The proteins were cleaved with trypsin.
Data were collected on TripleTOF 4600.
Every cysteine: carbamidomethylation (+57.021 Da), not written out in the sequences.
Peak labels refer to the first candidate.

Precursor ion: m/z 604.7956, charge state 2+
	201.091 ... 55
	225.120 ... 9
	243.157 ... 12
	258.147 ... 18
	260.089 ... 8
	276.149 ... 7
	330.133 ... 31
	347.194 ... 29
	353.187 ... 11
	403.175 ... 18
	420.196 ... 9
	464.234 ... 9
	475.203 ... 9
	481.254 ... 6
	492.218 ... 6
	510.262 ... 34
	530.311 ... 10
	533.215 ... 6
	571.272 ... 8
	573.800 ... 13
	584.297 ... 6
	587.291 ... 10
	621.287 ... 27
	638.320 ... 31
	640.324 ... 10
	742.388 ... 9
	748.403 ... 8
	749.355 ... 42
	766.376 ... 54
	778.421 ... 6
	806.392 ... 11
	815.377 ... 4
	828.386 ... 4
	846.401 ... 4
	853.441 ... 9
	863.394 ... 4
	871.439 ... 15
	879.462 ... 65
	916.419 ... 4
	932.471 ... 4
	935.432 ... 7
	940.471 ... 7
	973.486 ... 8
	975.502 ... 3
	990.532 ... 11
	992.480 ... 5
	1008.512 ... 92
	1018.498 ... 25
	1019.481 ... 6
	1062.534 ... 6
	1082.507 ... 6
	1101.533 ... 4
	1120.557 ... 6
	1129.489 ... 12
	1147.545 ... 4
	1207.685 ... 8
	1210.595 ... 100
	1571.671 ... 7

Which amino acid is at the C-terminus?
Lysine [K].

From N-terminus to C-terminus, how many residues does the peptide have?
Residue count: 10.

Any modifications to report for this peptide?
No reportable modification.

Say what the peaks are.
347.194 y3 +AEK, 510.262 y4 +Y, 638.320 y5 +Q, 766.376 y6 +Q, 879.462 y7 +L, 1008.512 y8 +E, 201.091 b2 +AE, 330.133 b3 +E, 571.272 b5 +LQ, 258.147 y2-18, 621.287 y5-17, 749.355 y6-17, 916.419 b8-17

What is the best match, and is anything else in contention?
1. AEELQQYAEK, probability 0.99

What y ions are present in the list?
y3, y4, y5, y6, y7 and y8.